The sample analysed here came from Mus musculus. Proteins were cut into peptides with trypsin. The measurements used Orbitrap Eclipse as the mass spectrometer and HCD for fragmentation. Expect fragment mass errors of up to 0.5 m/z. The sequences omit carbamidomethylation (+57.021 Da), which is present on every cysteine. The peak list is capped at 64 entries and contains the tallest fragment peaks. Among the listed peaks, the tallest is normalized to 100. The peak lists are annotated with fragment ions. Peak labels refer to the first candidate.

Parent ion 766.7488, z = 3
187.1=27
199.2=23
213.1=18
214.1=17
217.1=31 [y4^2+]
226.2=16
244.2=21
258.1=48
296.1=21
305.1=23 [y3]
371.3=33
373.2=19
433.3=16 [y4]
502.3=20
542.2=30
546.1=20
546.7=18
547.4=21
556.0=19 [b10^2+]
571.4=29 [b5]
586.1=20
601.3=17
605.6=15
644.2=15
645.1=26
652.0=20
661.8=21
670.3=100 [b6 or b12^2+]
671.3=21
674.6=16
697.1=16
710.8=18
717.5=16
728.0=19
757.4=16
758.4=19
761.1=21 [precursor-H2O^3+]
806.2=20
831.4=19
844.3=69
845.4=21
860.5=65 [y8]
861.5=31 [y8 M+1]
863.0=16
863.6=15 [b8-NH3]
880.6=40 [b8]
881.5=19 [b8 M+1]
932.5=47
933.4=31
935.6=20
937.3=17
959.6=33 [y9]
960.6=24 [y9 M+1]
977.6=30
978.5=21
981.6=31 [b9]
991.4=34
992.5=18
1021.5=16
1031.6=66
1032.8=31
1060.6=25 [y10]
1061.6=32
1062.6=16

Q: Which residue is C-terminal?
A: K, lysine.

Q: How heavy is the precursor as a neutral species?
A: A neutral mass of 2297.225 Da follows from (m/z − 1.00728) × 3.

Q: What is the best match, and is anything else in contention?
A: LRGEDVPLTEQTVSQVLQSAK (0.99)